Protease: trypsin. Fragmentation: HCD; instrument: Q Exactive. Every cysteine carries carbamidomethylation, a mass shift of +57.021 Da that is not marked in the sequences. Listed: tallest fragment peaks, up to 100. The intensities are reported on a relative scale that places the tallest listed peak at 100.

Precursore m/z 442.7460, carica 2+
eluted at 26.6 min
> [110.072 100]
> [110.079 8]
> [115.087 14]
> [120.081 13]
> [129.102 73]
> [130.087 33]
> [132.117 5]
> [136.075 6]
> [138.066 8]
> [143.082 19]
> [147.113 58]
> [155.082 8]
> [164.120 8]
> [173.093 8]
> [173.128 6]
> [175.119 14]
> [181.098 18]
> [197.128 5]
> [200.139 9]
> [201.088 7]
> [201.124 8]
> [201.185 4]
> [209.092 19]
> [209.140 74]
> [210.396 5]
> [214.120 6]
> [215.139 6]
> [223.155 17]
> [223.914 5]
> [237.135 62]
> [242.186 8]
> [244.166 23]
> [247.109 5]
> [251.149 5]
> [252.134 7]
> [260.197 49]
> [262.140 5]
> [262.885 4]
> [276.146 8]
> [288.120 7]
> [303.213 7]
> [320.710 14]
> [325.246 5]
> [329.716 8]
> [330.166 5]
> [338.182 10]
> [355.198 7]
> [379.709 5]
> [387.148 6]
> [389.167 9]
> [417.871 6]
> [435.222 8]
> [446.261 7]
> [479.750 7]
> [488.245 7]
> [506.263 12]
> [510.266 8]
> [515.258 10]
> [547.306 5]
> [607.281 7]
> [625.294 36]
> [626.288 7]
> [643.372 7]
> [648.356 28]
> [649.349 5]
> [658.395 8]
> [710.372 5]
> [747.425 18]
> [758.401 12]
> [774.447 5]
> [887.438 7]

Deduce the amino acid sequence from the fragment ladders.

Since the precursor at m/z 442.7460 has charge 2+, its neutral mass is 883.477 Da.

With water plus a proton (19.018) as the starting point, the y ladder from the C-terminus reads:
y1 147.113: +128.095 = K
y2 260.197: +113.084 = L/I
y ion 446.261: +186.064 = a gap that fits W, or A + D, or E + G (order open)
y ion 547.306: +101.045 = T
y ion 648.356: +101.050 = T
y ion 747.425: +99.069 = V
Step from the final y ion to the whole peptide (MH+): 137.06 = H

b series from the N-terminal end, starting value H+ (1.007):
b2 237.135: +236.128 = a gap that fits H + V (order open)
b3 338.182: +101.047 = T
b5 510.266: +172.084 = a gap that fits A + T (order open)
b6 625.294: +115.028 = D
The last b ion falls 241.18 short of MH+ minus water, which corresponds to a gap that fits K + L/I (order open)

Between the cleavages of b 510.266 and y 446.261, by the precursor mass: 71.04 = A

Matched to HVTTADLK, 883.476 Da calc. These steps cannot tell L from I.

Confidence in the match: 99%
What each peak is: Imm-H (110.072); y_1-H2O (129.102); y_1-NH3 (130.087); y_1 (147.113); internal-TA-H2O (155.082); internal-TA (173.093); internal-VT-CO (173.128); internal-VT (201.124); a_2 (209.140); b_2 (237.135); y_2-H2O (242.186); y_2 (260.197); internal-TAD (288.120); b_3 (338.182); internal-TTAD (389.167); y_4 (446.261); b_5 (510.266); y_5 (547.306); b_6-H2O (607.281); b_6 (625.294); y_6 (648.356); y_7 (747.425)